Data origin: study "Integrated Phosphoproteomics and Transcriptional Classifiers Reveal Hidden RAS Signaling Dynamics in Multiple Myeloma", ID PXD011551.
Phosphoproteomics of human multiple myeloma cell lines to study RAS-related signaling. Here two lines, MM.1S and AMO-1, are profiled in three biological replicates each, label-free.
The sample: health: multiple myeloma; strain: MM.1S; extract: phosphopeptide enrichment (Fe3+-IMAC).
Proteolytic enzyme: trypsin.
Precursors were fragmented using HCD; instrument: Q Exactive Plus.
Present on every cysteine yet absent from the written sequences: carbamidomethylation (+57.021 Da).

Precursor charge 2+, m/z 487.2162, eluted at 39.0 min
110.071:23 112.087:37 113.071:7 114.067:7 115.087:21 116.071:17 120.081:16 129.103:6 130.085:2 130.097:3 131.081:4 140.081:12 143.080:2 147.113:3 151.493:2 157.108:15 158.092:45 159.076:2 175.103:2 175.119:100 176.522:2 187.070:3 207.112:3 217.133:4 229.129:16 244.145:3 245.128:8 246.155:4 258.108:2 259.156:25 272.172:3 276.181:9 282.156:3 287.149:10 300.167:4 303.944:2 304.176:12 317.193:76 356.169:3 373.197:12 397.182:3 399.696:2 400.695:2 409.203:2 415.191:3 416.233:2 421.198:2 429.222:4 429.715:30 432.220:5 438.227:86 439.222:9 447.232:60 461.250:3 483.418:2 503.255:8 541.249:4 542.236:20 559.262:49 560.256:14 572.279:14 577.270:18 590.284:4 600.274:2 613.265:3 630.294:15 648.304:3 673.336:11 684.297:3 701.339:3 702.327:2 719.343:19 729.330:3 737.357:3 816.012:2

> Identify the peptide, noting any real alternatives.
RFS[+79.9663]ADAAR - 0.99

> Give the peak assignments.
175.119 -> y1; 246.155 -> y2; 317.193 -> y3; 432.220 -> y4; 503.255 -> y5; 304.176 -> b2; 157.108 -> y1-H2O; 158.092 -> y1-NH3; 229.129 -> y2-NH3; 300.167 -> y3-NH3; 415.191 -> y4-NH3; 572.279 -> y6-H3PO4; 719.343 -> y7-H3PO4; 287.149 -> b2-NH3; 373.197 -> b3-H3PO4; 559.262 -> b5-H3PO4; 630.294 -> b6-H3PO4; 701.339 -> b7-H3PO4; 276.181 -> a2; 438.227 -> precursor-H3PO4^2; 115.087 -> internal-AA-CO; 143.080 -> internal-AA; 159.076 -> internal-AD-CO; 187.070 -> internal-AD; 258.108 -> internal-ADA; 112.087 -> imm. R-NH3; 120.081 -> imm. F

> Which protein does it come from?
Probable ATP-dependent RNA helicase DDX52 (DDX52, Q9Y2R4), residues 20 to 27.

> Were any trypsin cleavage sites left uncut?
The number of missed sites is 1: after R1.